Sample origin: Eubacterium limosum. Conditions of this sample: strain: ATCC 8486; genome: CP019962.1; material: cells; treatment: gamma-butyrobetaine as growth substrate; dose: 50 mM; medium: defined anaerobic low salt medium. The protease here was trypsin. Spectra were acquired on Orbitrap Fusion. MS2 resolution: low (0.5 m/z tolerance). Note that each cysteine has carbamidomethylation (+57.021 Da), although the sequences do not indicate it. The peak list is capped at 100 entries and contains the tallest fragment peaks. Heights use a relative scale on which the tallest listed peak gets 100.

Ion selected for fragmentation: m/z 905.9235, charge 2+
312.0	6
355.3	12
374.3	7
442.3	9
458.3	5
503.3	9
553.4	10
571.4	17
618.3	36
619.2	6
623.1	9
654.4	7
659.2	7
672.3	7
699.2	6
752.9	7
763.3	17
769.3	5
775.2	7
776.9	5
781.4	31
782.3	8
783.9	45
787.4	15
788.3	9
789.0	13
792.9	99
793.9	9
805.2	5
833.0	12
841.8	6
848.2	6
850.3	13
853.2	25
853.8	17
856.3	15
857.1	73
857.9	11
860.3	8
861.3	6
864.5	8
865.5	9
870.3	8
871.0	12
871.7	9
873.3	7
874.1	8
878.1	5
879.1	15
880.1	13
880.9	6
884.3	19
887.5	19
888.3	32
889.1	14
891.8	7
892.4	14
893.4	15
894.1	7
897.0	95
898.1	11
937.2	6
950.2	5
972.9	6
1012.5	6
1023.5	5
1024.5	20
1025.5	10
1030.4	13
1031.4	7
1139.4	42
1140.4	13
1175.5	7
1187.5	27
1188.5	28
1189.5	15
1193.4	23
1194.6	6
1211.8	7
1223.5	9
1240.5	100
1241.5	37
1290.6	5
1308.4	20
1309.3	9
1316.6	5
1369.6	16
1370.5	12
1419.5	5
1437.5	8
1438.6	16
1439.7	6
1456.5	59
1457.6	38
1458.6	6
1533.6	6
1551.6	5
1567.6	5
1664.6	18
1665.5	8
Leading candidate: ILQSETDDQYDENLK (confidence 99%)
Modified residues: none
Error: +3.1 ppm
Cleavages seen: 12 of 14
Precursor neutral mass: 1809.832 Da
Order taken from the database: D8-Q9
Matched peaks: y10 1240.5; y13++ 792.9; parent-H2O++ 897.0; y12 1456.5; y13-H2O++ 783.9; y9 1139.4; y12 isotope 1457.6; y10 isotope 1241.5; y5 618.3; y6 781.4; b10 1193.4; y8 1024.5; b11 1308.4; b8-H2O 884.3; b14 1664.6; b5 571.4; y6-H2O 763.3; y11 1369.6; y12-H2O 1438.6; b7 787.4; y7-NH3 892.4; b9 1030.4; y9 isotope 1140.4; b3 355.3; y11 isotope 1370.5; y8 isotope 1025.5; b5-H2O 553.4; b7 isotope 788.3; b4 442.3; y10-NH3 1223.5; b11 isotope 1309.3; y4 503.3; y6 isotope 782.3; b12 1437.5; b14 isotope 1665.5; b6 672.3; b9 isotope 1031.4; b10-H2O 1175.5; b6-H2O 654.4; y3 374.3; b10 isotope 1194.6; b13-H2O 1533.6; y12-H2O isotope 1439.7; y5 isotope 619.2; b9-H2O 1012.5; b7-H2O 769.3; b13 1551.6; b11-H2O 1290.6; y13-NH3 1567.6; b12-H2O 1419.5